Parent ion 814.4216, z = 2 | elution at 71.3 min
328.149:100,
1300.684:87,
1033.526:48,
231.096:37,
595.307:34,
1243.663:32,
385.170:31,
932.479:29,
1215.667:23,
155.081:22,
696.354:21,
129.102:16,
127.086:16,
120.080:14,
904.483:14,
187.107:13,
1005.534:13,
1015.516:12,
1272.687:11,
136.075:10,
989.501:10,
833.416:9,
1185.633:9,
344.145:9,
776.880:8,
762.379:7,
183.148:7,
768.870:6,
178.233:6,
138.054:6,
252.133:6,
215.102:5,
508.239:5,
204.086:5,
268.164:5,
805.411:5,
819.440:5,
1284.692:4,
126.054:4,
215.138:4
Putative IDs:
1. DVEVYRAVTPLGPPD, 99%
PTMs: none; Formula: C73H114N18O24; Theoretical neutral mass: 1626.8253 Da; Intensity explained: 86%; Protein: HLA class II histocompatibility antigen, DQ beta 1 chain (HLA-DQB1, P01920); Taxon: Homo sapiens; Precursor neutral mass: 1626.829 Da; Order taken from the database: D1-V2, Y5-R6, P10-L11, P14-D15
Peak assignments:
231.096	y2
328.149	y3
385.170	y4
595.307	y6
696.354	y7
1185.633	y11
1284.692	y12
215.102	b2
344.145	b3
762.379	b6
833.416	b7
932.479	b8
1033.526	b9
1243.663	b11
1300.684	b12
1005.534	y10-NH3
1015.516	b9-H2O
187.107	a2
904.483	a8
1215.667	a11
1272.687	a12
805.411	parent-H2O++
127.086	int(GP-CO)
155.081	int(GP)
252.133	int(GPP)
268.164	int(PLG)
136.075	imm Y

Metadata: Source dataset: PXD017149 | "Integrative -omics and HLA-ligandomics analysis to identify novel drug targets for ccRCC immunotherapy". This one is from Homo sapiens. The sample: material: tumor tissue; clinical group: clear cell renal cell carcinoma; extract: HLA class II peptides (Tü39 and L243 immunoprecipitation). Was there a digestion step? No, the peptides were measured without protease treatment. Run on LTQ Orbitrap, fragmented with HCD.